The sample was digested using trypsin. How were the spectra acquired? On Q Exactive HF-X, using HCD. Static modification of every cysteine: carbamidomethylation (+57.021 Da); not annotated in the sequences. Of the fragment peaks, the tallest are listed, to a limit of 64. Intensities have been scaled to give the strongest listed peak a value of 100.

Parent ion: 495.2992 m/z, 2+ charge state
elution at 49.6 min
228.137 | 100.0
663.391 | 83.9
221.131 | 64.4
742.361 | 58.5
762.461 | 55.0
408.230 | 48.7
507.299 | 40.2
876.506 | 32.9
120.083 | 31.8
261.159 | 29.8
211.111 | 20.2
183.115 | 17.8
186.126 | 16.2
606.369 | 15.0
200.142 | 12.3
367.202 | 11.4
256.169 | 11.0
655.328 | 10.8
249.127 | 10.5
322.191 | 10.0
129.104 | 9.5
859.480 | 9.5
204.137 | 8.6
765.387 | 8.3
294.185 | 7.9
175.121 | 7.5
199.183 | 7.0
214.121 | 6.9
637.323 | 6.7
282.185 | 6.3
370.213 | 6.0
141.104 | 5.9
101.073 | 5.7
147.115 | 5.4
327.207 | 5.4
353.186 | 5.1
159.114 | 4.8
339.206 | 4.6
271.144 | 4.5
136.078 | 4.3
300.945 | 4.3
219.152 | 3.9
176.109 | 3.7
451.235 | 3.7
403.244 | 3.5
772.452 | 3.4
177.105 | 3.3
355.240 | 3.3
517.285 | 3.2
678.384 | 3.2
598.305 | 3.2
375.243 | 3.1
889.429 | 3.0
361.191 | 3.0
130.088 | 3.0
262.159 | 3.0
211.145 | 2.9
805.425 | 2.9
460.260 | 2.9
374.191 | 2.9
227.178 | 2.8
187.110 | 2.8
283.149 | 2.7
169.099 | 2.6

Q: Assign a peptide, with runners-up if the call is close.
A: INVGVVFGGK
Reliability: near certain
Other candidates: none in contention

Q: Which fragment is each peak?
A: 147.115 is y1 | 204.137 is y2 | 261.159 is y3 | 408.230 is y4 | 507.299 is y5 | 606.369 is y6 | 663.391 is y7 | 762.461 is y8 | 876.506 is y9 | 228.137 is b2 | 327.207 is b3 | 129.104 is y1-H2O | 130.088 is y1-NH3 | 186.126 is y2-H2O | 187.110 is y2-NH3 | 859.480 is y9-NH3 | 211.111 is b2-NH3 | 367.202 is b4-NH3 | 200.142 is a2 | 214.121 is NV internal | 256.169 is VGV internal | 271.144 is NVG internal | 361.191 is VFGG internal | 370.213 is NVGV internal | 120.083 is Imm-F
Another precursor seems to contribute: LLQMMLSR (2+), giving 175.121 is y1 | 227.178 is b2 | 355.240 is b3 | 375.243 is y3 | 637.323 is y5 | 765.387 is y6